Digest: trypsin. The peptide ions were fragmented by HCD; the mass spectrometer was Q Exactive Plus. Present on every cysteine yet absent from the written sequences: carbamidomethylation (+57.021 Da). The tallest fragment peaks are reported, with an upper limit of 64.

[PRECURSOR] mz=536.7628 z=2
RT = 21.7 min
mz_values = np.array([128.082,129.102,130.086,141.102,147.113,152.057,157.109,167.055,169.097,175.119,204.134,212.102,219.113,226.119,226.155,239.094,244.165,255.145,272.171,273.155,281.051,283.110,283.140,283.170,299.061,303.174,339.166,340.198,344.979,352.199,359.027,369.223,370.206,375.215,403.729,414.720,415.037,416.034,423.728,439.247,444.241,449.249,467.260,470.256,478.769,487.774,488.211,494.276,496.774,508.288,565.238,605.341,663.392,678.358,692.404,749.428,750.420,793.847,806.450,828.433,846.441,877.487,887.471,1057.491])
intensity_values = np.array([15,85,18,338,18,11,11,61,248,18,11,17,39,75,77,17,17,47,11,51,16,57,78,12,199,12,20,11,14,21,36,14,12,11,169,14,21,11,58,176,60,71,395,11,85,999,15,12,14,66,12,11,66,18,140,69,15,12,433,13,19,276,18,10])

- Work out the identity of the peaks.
    147.113 y1 +K
  204.134 y2 +G
  565.238 y5 +PPS(+79.97)
  169.097 b2 +PA
  226.119 b3 +G
  283.140 b4 +G
  508.288 b6 +PK
  605.341 b7 +P
  303.174 b7²⁺
  129.102 y1-H2O
  130.086 y1-NH3
  273.155 y3-H3PO4
  370.206 y4-H3PO4
  467.260 y5-H3PO4
  692.404 y7-H3PO4
  749.428 y8-H3PO4
  375.215 y8-H3PO4²⁺
  806.450 y9-H3PO4
  403.729 y9-H3PO4²⁺
  877.487 y10-H3PO4
  439.247 y10-H3PO4²⁺
  828.433 b10-H3PO4
  414.720 b10-H3PO4²⁺
  141.102 a2
  255.145 a4
  487.774 precursor-H3PO4²⁺
  212.102 GGP internal
  226.155 PK internal
  340.198 GGPK internal

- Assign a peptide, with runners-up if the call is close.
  {"PAGGPKPPS(+79.97)GK": "99%"}

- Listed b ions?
  b2, b3, b4, b6 and b7.

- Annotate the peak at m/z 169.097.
  That's b2 at m/z 169.097, in other words the first 2 residues (PA), charge 1+.

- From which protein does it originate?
  T-complex protein 1 subunit theta (CCT8, P50990), residues 529 to 539.